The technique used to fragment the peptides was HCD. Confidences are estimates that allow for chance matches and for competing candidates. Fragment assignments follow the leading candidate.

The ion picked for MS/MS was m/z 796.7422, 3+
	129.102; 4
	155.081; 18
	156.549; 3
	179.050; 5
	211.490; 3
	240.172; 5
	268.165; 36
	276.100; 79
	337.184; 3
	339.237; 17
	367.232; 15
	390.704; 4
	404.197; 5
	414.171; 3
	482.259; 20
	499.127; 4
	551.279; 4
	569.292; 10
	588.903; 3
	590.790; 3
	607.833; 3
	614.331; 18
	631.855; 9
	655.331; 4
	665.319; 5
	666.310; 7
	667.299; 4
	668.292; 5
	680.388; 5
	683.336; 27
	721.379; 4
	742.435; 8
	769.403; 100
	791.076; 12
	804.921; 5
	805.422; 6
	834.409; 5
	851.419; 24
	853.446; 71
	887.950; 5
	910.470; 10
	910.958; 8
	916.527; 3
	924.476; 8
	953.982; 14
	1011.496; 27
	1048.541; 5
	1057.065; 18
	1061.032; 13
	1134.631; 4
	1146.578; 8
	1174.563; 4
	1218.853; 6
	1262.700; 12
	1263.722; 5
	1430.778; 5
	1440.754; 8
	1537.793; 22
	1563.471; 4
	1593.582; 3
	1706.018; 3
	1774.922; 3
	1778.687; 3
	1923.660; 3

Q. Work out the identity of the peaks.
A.
y1: 179.050
y2: 276.100
y3: 404.197
y5: 614.331
y10(2+): 607.833
y12: 1440.754
y13: 1537.793
y13(2+): 769.403
y14(2+): 804.921
y15(2+): 853.446
y16(2+): 910.470
y17(2+): 953.982
y18(2+): 1011.496
y19(2+): 1061.032
b2: 155.081
b3: 268.165
b4: 367.232
b5: 482.259
b6: 569.292
b7: 683.336
b9: 851.419
b12: 1174.563
b17(2+): 887.950
b20(2+): 1057.065
b6-H2O: 551.279
b7-H2O: 665.319
b7-NH3: 666.310
b20-NH3(2+): 1048.541
a3: 240.172
a4: 339.237
a12: 1146.578
precursor-NH3(3+): 791.076
y14(2+) iso1: 805.422

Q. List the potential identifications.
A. PGLVDSNPAPPESQEKKPLKPC[Carbamidomethyl] [0.99]

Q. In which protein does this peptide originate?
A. Cytochrome c oxidase copper chaperone (COX17, Q14061), residues 2 to 23.

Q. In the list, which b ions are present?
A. b2, b3, b4, b5, b6, b7, b9, b12, b17 and b20.

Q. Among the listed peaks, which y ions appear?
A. y1, y2, y3, y5, y10, y12, y13, y14, y15, y16, y17, y18 and y19.

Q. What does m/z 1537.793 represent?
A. m/z 1537.793, ion y13, the last 13 residues (PPESQEKKPLKPC), charge 1+.